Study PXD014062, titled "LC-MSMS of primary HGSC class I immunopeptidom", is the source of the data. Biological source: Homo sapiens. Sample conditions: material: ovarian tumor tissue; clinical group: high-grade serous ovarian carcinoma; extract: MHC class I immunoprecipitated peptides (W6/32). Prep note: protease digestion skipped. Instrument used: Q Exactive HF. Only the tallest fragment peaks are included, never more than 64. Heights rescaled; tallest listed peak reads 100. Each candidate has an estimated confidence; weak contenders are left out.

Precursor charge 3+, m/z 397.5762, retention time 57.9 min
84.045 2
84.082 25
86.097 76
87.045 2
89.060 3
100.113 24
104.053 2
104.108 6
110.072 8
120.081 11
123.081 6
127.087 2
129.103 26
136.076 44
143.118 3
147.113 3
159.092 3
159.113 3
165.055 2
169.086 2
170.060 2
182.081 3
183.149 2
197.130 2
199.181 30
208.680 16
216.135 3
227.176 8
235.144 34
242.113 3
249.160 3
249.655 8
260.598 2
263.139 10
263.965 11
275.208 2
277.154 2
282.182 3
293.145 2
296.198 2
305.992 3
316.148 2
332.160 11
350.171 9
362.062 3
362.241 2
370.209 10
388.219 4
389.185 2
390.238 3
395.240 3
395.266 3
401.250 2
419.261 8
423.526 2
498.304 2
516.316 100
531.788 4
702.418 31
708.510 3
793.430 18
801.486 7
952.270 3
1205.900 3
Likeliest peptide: LIYVSVPGSKK [near certain, 99%]
Formula: C56H95N13O15
Monoisotopic mass: 1189.7071 Da
Explained intensity: 72%
Backbone bonds with an ion: 8 of 10
From protein: Thioredoxin-interacting protein (TXNIP, Q9H3M7)
Organism: Homo sapiens
Neutral mass: 1189.707 Da
Peak identities: 84.082 [K-NH3 immonium] | 86.097 [L/I immonium] | 129.103 [y1-H2O] | 136.076 [Y immonium] | 147.113 [y1] | 197.130 [internal VP] | 199.181 [a2] | 216.135 [internal SK] | 227.176 [b2] | 235.144 [internal YV-CO] | 242.113 [internal PGS] | 249.160 [internal IY-CO] | 249.655 [y5-H2O²⁺] | 263.139 [internal YV] | 275.208 [y2] | 277.154 [internal IY] | 332.160 [internal YVS-H2O] | 350.171 [internal YVS] | 362.241 [y3] | 370.209 [internal PGSK] | 390.238 [b3] | 401.250 [y8²⁺] | 419.261 [y4] | 498.304 [y5-H2O] | 516.316 [y5] | 702.418 [y7] | 801.486 [y8]